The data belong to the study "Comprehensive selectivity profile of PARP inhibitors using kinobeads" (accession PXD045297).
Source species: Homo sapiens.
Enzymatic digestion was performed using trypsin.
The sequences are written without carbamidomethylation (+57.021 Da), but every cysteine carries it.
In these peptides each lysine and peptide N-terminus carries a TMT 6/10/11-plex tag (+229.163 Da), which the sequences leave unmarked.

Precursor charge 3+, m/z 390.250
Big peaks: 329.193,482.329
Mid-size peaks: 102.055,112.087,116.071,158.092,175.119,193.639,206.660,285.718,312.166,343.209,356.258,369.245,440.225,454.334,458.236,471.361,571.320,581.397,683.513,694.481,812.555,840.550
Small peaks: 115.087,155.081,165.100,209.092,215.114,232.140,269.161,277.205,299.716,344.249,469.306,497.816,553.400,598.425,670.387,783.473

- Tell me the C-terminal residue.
  Arginine, symbol R.

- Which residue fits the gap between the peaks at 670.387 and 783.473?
  Here the gap is 113.086, a match for leucine or isoleucine (L/I) with its residue mass of 113.084.

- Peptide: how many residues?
  8 residues in total.

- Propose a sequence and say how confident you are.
  RLVLEPGR, very high

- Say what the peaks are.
  175.119: y(1) | 232.140: y(2) | 329.193: y(3) | 165.100: y(3)(2+) | 458.236: y(4) | 571.320: y(5) | 670.387: y(6) | 783.473: y(7) | 193.639: b(1)(2+) | 598.425: b(3) | 299.716: b(3)(2+) | 356.258: b(4)(2+) | 840.550: b(5) | 469.306: b(6)(2+) | 497.816: b(7)(2+) | 158.092: y(1)-NH3 | 215.114: y(2)-NH3 | 312.166: y(3)-NH3 | 440.225: y(4)-H2O | 482.329: b(2)-NH3 | 581.397: b(3)-NH3 | 694.481: b(4)-NH3 | 471.361: a(2) | 812.555: a(5) | 155.081: PG internal | 102.055: imm. E | 112.087: imm. R-NH3